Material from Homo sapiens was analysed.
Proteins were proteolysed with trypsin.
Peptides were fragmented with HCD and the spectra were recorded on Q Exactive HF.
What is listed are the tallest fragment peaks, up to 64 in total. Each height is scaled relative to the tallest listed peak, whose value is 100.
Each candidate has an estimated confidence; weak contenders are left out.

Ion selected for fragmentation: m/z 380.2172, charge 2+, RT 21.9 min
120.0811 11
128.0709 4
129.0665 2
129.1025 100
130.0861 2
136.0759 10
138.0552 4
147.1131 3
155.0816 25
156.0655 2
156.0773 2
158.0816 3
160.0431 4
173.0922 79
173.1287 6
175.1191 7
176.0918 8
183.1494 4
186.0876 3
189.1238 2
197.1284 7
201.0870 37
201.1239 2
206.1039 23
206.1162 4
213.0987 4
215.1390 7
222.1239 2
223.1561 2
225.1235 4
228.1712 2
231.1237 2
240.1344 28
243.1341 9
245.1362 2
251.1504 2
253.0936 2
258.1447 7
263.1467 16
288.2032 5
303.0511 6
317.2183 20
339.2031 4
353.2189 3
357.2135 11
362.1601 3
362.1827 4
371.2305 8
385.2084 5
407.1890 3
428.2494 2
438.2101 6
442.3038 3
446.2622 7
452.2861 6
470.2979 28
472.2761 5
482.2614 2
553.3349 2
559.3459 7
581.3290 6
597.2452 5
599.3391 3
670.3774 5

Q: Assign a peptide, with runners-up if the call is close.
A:
1. AEIEGLK 95%

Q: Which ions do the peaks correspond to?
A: 147.1131 [y1], 317.2183 [y3], 446.2622 [y4], 559.3459 [y5], 201.0870 [b2], 129.1025 [y1-H2O], 130.0861 [y1-NH3], 428.2494 [y4-H2O], 670.3774 [y6-H2O], 173.0922 [a2]